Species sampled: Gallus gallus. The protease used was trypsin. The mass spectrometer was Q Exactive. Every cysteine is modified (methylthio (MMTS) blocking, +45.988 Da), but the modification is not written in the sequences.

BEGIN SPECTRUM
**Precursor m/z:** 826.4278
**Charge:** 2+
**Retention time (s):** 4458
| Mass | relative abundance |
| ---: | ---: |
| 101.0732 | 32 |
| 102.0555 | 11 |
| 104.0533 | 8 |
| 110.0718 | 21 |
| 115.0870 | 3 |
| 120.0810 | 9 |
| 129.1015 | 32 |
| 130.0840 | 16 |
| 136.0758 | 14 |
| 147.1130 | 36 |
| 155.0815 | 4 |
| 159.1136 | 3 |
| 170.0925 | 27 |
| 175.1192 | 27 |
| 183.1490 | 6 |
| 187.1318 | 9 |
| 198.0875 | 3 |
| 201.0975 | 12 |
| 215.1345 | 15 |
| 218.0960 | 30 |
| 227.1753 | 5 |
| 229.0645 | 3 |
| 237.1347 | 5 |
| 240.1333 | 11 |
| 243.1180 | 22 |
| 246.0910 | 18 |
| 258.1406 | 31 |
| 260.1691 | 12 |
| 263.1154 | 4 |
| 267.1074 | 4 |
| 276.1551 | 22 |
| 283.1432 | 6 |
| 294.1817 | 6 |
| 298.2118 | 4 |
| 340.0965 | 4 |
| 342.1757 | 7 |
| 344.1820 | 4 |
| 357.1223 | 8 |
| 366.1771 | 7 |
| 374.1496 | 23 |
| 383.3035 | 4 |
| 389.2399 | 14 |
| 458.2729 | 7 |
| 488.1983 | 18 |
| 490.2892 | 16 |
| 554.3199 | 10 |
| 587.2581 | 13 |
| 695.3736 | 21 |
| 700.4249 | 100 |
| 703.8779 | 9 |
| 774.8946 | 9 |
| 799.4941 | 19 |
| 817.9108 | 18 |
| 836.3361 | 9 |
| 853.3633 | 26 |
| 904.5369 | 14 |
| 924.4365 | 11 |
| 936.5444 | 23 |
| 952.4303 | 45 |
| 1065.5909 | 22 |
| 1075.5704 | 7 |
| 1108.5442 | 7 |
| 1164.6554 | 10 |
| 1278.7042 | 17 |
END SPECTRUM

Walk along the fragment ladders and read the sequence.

Precursor (2+) at m/z 826.4278: neutral mass 1650.841 Da.

Stepping through the y ions from the C-terminus, beginning from water plus a proton (19.018):
y1 147.1130: +128.0952 = K
y2 276.1551: +129.0421 = E
y3 389.2399: +113.0848 = L/I
y4 490.2892: +101.0493 = T
y6 700.4249: +210.1357 = a gap that may be L/I + P (this step gives no order)
y7 799.4941: +99.0692 = V
y8 936.5444: +137.0503 = H
y9 1065.5909: +129.0465 = E
y10 1164.6554: +99.0645 = V
y11 1278.7042: +114.0488 = N
Going from the last y ion to the whole peptide (MH+): 373.14 = residues not identified by this step

b series, read from the N-terminus, beginning at a proton (1.007):
b2 246.0910: +245.0837 = a gap that may be M + N (this step gives no order)
b3 374.1496: +128.0586 = Q
b4 488.1983: +114.0487 = N
b5 587.2581: +99.0598 = V
b7 853.3633: +266.1052 = a gap that may be E + H (this step gives no order)
b8 952.4303: +99.0670 = V

From these steps alone: <245.0837>QNVEHV<210.1357>TLEK. L stands for leucine or isoleucine, which have the same mass.

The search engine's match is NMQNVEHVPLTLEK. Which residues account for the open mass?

- NM: calculated 245.083, observed 245.0837
- PL: calculated 210.137, observed 210.1357
Its calculated mass is 1650.840 Da, and the precursor gives 1650.841.

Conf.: almost certain, 99%
Peaks accounted for: 102.06 is imm(E) | 104.05 is imm(M) | 110.07 is imm(H) | 129.10 is y1-H2O | 130.08 is y1-NH3 | 147.11 is y1 | 218.10 is a2 | 229.06 is b2-NH3 | 237.13 is HV internal | 246.09 is b2 | 267.11 is EH internal | 276.16 is y2 | 342.18 is QNV internal | 344.18 is TLE internal | 357.12 is b3-NH3 | 366.18 is VEH internal | 374.15 is b3 | 389.24 is y3 | 488.20 is b4 | 490.29 is y4 | 554.32 is PLTLE internal | 587.26 is b5 | 695.37 is y12-NH3(2+) | 700.42 is y6 | 703.88 is y12(2+) | 799.49 is y7 | 817.91 is precursor-NH3(2+) | 836.34 is b7-NH3 | 853.36 is b7 | 924.44 is a8 | 936.54 is y8 | 952.43 is b8 | 1065.59 is y9 | 1164.66 is y10 | 1278.70 is y11